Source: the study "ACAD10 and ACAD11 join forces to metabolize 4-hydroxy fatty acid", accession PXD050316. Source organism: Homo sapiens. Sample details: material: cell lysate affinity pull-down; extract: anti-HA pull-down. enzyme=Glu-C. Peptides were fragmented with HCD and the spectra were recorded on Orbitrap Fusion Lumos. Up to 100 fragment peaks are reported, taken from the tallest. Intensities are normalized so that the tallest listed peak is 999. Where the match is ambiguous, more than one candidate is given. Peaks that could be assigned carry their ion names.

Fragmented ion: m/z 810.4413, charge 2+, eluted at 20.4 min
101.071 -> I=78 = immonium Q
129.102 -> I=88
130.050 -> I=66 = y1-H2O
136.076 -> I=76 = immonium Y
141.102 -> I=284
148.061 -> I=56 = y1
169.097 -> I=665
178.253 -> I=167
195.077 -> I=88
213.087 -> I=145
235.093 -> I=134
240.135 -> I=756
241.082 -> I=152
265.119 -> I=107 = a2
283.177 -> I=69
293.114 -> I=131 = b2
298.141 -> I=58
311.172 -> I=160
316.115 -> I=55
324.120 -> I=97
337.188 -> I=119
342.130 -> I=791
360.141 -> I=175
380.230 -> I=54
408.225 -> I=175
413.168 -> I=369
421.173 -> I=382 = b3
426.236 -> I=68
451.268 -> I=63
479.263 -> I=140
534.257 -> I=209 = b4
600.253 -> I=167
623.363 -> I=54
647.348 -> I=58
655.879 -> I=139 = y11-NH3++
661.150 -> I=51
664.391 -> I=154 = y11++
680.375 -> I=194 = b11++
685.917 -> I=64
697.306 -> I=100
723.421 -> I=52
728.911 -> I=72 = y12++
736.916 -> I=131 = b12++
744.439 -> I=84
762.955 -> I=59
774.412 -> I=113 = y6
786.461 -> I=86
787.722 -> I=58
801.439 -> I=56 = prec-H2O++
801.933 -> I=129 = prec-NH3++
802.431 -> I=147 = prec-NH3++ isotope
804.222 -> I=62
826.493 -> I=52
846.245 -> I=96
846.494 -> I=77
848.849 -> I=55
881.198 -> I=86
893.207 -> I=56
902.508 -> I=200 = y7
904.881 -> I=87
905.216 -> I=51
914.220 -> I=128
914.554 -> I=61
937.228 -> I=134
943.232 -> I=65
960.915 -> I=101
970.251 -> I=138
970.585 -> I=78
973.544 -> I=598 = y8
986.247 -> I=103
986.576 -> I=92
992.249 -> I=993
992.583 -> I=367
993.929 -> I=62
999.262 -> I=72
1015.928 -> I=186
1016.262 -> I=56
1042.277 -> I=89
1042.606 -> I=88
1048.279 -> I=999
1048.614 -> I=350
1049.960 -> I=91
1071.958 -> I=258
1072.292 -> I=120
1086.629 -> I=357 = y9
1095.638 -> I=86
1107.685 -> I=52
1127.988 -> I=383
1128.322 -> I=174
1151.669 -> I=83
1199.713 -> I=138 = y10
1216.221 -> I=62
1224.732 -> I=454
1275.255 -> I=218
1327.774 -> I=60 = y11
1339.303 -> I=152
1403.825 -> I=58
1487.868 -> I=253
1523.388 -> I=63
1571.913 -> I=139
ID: YEQLIAKNRKDIE
Confidence in the match: firm
Chemical formula: C71H118N20O23 | Calculated monoisotopic mass: 1618.8679 Da | Mass error: +0.1 ppm | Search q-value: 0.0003 | Organism: Homo sapiens | Order not shown by the fragments: N8-D11